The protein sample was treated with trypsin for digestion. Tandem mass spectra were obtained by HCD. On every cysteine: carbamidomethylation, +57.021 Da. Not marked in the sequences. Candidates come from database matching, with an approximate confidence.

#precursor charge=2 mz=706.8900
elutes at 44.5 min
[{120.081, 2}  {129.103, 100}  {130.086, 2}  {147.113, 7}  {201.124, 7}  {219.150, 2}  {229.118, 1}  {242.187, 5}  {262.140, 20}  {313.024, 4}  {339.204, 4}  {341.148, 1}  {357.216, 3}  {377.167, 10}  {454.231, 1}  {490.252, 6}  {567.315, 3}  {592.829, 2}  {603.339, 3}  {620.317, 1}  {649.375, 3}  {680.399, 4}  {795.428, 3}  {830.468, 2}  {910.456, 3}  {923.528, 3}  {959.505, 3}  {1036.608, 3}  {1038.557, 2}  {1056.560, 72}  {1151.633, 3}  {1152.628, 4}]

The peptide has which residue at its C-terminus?
It is lysine (K).

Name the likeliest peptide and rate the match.
  DLKPQ(deam)NLLIDDK, probability 85%
  DLKPQN(deam)LLIDDK, probability 5%
Same sequence; the site is what is uncertain.

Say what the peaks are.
[(129.103, "y1-H2O"), (1056.560, "y9"), (262.140, "y2"), (377.167, "y3"), (147.113, "y1"), (201.124, "a2"), (490.252, "y4"), (242.187, "internal-LK"), (339.204, "b3-H2O"), (680.399, "internal-PQ(deam)NLLI"), (603.339, "y5"), (567.315, "b10-H2O^2+"), (923.528, "b8"), (649.375, "y11^2+"), (357.216, "b3"), (1151.633, "b10"), (959.505, "y8"), (1036.608, "b9"), (130.086, "y1-NH3"), (592.829, "y10^2+"), (830.468, "y7"), (1038.557, "y9-H2O"), (341.148, "internal-PQ(deam)N"), (229.118, "b2"), (454.231, "internal-PQ(deam)NL")]

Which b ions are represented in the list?
b2, b3, b8, b9 and b10.

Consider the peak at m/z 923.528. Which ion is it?
The signal at m/z 923.528 corresponds to b8, namely the first 8 residues (DLKPQNLL), charge 1+.

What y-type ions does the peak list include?
y1, y2, y3, y4, y5, y7, y8, y9, y10 and y11.

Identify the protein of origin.
Cyclin-dependent kinase 1 (CDK1, P06493), residues 128 to 139.